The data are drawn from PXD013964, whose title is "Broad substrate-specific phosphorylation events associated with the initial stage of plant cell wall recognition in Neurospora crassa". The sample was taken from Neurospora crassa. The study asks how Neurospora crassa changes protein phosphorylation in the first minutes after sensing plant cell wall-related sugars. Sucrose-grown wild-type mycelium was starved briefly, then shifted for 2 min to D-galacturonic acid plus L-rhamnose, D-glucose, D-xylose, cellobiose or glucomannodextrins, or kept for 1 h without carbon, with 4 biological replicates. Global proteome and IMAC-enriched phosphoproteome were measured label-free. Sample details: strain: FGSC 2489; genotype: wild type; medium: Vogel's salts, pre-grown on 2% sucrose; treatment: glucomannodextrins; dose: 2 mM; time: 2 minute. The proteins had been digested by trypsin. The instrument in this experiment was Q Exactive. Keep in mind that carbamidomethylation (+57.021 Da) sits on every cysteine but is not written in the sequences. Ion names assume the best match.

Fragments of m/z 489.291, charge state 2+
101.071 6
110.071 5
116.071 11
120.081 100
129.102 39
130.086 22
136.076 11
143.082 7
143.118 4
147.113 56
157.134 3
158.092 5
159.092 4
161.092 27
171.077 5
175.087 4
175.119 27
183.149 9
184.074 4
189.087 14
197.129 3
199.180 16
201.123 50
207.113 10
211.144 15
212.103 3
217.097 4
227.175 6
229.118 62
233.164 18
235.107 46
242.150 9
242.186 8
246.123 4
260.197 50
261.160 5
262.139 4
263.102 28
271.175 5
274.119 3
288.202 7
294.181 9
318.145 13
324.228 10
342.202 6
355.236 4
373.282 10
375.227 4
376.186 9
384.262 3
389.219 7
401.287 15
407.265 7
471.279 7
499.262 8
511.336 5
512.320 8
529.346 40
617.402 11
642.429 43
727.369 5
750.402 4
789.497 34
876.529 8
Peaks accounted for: 120.08 (immonium F); 642.43 (y5); 529.35 (y4); 789.50 (y6); 175.12 (y1); 161.09 (a2); 401.29 (y3); 189.09 (b2); 318.15 (b3-H2O); 876.53 (y7); 512.32 (y4-NH3); 389.22 (int(FLQ)); 288.20 (y2); 101.07 (immonium Q); 271.18 (y2-NH3); 158.09 (y1-NH3); 171.08 (b2-H2O); 511.34 (y4-H2O); 355.24 (int(LQL)); 384.26 (y3-NH3)
Peptide call: TSFLQLLR
Confidence in the match: secure
Close rivals: none in contention
Theoretical neutral mass: 976.5706 Da
Intensity explained: 38%
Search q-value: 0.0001
Neutral mass: 976.567 Da